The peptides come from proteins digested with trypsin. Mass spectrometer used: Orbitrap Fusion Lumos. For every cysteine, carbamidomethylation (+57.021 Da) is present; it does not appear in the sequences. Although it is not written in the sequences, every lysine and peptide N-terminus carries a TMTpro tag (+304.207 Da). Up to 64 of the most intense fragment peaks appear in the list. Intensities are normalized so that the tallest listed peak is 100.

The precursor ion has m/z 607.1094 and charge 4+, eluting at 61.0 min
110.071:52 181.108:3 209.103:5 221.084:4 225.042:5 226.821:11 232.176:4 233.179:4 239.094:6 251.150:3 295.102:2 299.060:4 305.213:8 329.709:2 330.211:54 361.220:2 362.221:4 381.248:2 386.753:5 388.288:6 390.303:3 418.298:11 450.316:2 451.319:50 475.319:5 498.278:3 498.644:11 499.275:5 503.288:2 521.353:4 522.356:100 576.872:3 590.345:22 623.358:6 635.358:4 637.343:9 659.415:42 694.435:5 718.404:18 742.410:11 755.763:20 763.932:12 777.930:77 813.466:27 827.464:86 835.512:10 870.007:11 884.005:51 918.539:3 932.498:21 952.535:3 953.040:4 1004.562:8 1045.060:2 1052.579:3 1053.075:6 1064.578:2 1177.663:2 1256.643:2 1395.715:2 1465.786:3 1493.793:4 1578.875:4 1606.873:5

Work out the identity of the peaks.
110.071 imm(H); 181.108 int HA-CO; 209.103 int HA; 251.150 int IH; 305.213 intact tag; 330.211 y3^2+; 381.248 int PLAV; 386.753 y4^2+; 390.303 a1; 418.298 b1; 451.319 y1; 475.319 b2; 498.644 y11^3+; 522.356 y2; 576.872 y8^2+; 590.345 b3; 635.358 b15^3+; 637.343 b9^2+; 659.415 y3; 718.404 b4; 742.410 b11^2+; 777.930 b12^2+; 827.464 b13^2+; 884.005 b14^2+; 918.539 y14^2+; 932.498 b6; 952.535 b15^2+; 953.040 b15^2+ isotope; 1004.562 y16^2+; 1256.643 b9-NH3

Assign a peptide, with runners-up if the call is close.
LGDQVDGQRPLAVIHAK
Match confidence: 99%

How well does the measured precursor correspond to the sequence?
The computed m/z is 607.1097; the error is therefore -0.5 ppm.